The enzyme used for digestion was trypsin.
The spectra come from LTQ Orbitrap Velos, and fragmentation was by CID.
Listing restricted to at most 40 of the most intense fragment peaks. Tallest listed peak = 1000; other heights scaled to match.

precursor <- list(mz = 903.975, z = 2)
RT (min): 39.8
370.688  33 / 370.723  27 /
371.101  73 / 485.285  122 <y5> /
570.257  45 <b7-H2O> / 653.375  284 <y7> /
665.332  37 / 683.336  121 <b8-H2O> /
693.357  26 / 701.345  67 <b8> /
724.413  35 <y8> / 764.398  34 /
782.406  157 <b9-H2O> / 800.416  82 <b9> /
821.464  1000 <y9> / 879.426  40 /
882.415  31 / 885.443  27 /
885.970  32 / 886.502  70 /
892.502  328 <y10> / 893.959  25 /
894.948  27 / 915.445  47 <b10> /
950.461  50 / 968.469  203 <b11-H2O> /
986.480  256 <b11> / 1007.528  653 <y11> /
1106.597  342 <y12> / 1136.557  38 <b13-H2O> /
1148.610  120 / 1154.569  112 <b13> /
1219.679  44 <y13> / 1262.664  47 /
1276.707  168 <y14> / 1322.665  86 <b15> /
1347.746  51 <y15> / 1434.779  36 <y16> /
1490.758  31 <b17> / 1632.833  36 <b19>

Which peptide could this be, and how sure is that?
Q[+0.9840]TAASAGLVDAPAPAPAAAR, 0.98

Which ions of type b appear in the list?
b8, b9, b10, b11, b13, b15, b17 and b19.

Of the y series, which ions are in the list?
y5, y7, y8, y9, y10, y11, y12, y13, y14, y15 and y16.

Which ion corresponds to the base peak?
It is y9 at m/z 821.464: the last 9 residues (PAPAPAAAR), charge 1+.